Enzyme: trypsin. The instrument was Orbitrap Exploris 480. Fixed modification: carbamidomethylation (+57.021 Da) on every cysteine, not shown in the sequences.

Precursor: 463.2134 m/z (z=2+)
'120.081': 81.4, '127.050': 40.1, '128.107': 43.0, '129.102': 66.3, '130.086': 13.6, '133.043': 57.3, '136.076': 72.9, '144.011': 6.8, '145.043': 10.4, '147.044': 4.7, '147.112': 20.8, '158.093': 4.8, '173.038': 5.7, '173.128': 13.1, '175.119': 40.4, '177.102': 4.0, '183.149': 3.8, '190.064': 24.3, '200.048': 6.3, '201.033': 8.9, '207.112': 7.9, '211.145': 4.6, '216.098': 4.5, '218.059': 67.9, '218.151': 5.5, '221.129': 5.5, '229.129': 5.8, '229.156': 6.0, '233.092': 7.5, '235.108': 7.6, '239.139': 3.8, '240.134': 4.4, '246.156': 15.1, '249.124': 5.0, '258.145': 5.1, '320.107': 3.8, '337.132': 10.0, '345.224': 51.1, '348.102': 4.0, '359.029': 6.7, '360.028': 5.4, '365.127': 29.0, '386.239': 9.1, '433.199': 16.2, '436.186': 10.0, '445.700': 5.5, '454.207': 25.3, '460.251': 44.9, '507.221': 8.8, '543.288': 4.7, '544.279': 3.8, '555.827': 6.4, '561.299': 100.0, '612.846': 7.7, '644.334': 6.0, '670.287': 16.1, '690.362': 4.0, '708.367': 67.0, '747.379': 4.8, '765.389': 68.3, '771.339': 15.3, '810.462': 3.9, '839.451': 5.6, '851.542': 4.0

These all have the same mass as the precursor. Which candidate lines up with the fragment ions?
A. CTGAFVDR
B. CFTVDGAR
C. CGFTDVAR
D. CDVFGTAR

CGFTDVAR, option C. Number of matched b and y ions: 2 for A, 3 for B, 9 for C and 3 for D.

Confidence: 99%
Peak annotations: 120.081 immonium F, 133.043 a1, 158.093 y1-NH3, 175.119 y1, 190.064 a2, 200.048 b2-H2O, 218.059 b2, 221.129 int. FT-CO, 229.129 y2-NH3, 246.156 y2, 249.124 int. FT, 337.132 a3, 345.224 y3, 365.127 b3, 454.207 prec-H2O(2+), 460.251 y4, 543.288 y5-H2O, 561.299 y5, 690.362 y6-H2O, 708.367 y6, 747.379 y7-H2O, 765.389 y7